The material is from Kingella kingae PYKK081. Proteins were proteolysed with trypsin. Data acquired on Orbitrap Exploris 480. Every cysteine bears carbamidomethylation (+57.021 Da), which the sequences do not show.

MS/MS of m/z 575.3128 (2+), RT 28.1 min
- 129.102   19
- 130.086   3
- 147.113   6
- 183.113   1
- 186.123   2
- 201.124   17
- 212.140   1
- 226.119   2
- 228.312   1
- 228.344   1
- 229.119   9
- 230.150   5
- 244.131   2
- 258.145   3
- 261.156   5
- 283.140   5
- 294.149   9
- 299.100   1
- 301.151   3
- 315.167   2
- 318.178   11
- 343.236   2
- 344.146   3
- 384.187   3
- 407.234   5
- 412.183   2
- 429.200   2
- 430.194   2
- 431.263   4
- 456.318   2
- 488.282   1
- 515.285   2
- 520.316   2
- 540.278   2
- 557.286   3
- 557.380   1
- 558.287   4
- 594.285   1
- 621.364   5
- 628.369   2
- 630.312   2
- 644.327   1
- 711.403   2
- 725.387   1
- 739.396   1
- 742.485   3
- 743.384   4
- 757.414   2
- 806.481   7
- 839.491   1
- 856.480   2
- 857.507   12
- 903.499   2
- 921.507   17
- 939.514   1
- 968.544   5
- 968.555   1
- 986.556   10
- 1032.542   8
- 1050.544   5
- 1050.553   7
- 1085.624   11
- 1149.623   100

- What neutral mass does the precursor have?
  1148.611 Da = 2 × (m/z − 1.00728).

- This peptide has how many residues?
  Number of residues: 10.

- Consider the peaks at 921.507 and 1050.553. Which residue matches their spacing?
  The peaks are 129.046 apart, matching glutamate (E) with residue mass 129.043.

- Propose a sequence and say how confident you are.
  VEDGKTLIM(+15.99)K (prob. 99%)

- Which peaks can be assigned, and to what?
  147.113 (y(1) +K) | 294.149 (y(2) +M(+15.99)) | 407.234 (y(3) +I) | 520.316 (y(4) +L) | 621.364 (y(5) +T) | 806.481 (y(7) +GK) | 921.507 (y(8) +D) | 1050.553 (y(9) +E) | 229.119 (b(2) +VE) | 344.146 (b(3) +D) | 630.312 (b(6) +GKT) | 856.480 (b(8) +LI) | 129.102 (y(1)-H2O) | 130.086 (y(1)-NH3) | 230.150 (y(2)-CH4SO) | 343.236 (y(3)-CH4SO) | 456.318 (y(4)-CH4SO) | 742.485 (y(7)-CH4SO) | 857.507 (y(8)-CH4SO) | 903.499 (y(8)-H2O) | 986.556 (y(9)-CH4SO) | 1032.542 (y(9)-H2O) | 725.387 (b(7)-H2O) | 939.514 (b(9)-CH4SO) | 201.124 (a(2)) | 1149.623 (prec) | 301.151 (internal DGK) | 430.194 (internal EDGK)